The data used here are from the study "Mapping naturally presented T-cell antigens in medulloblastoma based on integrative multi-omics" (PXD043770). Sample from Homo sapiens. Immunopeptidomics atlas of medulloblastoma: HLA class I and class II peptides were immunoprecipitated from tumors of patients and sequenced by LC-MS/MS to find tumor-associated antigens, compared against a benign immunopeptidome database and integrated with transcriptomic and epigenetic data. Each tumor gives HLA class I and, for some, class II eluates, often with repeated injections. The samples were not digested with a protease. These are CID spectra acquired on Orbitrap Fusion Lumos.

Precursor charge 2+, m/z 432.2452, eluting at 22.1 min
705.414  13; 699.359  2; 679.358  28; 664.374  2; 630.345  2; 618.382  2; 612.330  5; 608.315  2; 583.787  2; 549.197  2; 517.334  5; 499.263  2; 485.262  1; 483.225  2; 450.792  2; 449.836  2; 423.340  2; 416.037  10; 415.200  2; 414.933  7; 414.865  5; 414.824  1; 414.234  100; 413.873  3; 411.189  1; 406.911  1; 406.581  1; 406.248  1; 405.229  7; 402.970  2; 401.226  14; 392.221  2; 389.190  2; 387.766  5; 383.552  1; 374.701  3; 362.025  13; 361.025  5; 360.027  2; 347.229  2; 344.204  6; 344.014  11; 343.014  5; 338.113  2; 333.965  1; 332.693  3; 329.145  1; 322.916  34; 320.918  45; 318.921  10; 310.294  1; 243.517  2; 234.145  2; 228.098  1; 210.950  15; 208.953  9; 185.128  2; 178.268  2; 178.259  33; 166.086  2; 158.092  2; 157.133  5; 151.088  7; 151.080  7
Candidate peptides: {"GTSTGIISK": "90%"}
PTMs: none | Formula: C36H66N10O14 | Calculated monoisotopic mass: 862.4760 Da | Error: -0.2 ppm | Matched intensity: 8% | Cleavages seen: 5 of 8 | Order taken from the database: G1-T2, G5-I6, S8-K9
Peak labels:
m/z 228.10: b3-H2O
m/z 234.15: y2
m/z 329.15: b4-H2O
m/z 344.20: y7-H2O++
m/z 347.23: y3
m/z 517.33: y5
m/z 612.33: b7-H2O
m/z 618.38: y6
m/z 630.35: b7
m/z 705.41: y7